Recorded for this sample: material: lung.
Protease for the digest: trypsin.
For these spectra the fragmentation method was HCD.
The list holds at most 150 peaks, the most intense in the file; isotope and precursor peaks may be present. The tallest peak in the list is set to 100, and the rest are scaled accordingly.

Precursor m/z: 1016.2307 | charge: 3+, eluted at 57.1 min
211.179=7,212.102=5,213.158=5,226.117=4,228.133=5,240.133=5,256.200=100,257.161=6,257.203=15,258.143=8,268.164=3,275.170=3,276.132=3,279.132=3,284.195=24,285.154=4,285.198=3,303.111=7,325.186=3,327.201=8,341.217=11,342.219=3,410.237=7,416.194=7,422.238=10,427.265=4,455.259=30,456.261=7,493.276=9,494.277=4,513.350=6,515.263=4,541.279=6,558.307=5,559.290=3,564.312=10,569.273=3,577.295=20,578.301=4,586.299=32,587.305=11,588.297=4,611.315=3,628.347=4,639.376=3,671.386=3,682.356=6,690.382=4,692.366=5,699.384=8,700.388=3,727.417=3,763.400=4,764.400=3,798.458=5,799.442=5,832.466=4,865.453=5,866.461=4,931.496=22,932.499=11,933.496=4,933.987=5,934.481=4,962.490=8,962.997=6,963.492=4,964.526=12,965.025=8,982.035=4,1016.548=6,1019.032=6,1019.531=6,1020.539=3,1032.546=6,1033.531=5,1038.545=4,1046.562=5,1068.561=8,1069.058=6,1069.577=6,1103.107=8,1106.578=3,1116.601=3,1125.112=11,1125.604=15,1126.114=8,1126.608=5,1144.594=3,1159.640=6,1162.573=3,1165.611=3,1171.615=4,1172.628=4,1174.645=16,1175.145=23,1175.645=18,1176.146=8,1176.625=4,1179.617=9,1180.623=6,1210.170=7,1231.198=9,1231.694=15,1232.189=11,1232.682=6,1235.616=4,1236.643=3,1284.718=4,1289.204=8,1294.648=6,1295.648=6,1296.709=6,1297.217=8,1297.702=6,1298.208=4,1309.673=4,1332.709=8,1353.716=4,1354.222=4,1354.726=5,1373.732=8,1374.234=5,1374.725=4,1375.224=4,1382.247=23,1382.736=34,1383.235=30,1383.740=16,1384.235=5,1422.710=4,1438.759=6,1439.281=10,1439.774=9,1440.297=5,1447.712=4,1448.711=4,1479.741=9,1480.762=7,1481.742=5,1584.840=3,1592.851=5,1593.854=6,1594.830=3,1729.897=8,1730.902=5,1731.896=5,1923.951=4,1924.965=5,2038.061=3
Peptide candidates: {"(cam)-LLGNMIVIVLGHHLGKDFTPAAQAAFQK": "high"}
Formula: C140H224N38O36S; Mass error: +3.8 ppm; Bond coverage: 24 of 27; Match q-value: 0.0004; Residues the ladder does not order: G11-H12, P20-A21, Q27-K28
Matched peaks:
275.170 → y2
422.238 → y3
493.276 → y4
564.312 → y5
692.366 → y6
763.400 → y7
931.496 → y9
1032.546 → y10
1179.617 → y11
1294.648 → y12
1422.710 → y13
1479.741 → y14
1592.851 → y15
1729.897 → y16
865.453 → y16(2+)
1923.951 → y18
962.490 → y18(2+)
1019.032 → y19(2+)
1068.561 → y20(2+)
1125.112 → y21(2+)
1174.645 → y22(2+)
1231.198 → y23(2+)
1296.709 → y24(2+)
1353.716 → y25(2+)
1382.247 → y26(2+)
1438.759 → y27(2+)
284.195 → b2
341.217 → b3
455.259 → b4
586.299 → b5
699.384 → b6
798.458 → b7
257.161 → y2-H2O
258.143 → y2-NH3
1162.573 → y11-NH3
1116.601 → y21-NH3(2+)
1373.732 → y26-NH3(2+)
569.273 → b5-NH3
682.356 → b6-NH3
256.200 → a2
427.265 → a4
558.307 → a5
671.386 → a6
213.158 → int. IV
240.133 → int. PAA
276.132 → int. FQ
285.154 → int. LGN
303.111 → int. GNM
416.194 → int. LGNM
257.203 → a2+i
285.198 → b2+i
342.219 → b3+i
456.261 → b4+i
494.277 → y4+i
587.305 → b5+i
700.388 → b6+i
764.400 → y7+i
932.499 → y9+i
933.496 → y9+2i
962.997 → y18(2+)+i
963.492 → y18(2+)+2i
1019.531 → y19(2+)+i
1069.058 → y20(2+)+i
1125.604 → y21(2+)+i
1126.114 → y21(2+)+2i
1126.608 → y21(2+)+3i
1175.145 → y22(2+)+i
1175.645 → y22(2+)+2i
1176.146 → y22(2+)+3i
1180.623 → y11+i
1231.694 → y23(2+)+i
1232.189 → y23(2+)+2i
1232.682 → y23(2+)+3i
1295.648 → y12+i
1297.217 → y24(2+)+i
1354.222 → y25(2+)+i
1354.726 → y25(2+)+2i
1374.234 → y26-NH3(2+)+i
1374.725 → y26-NH3(2+)+2i
1375.224 → y26-NH3(2+)+3i
1593.854 → y15+i
1730.902 → y16+i
1731.896 → y16+2i
1924.965 → y18+i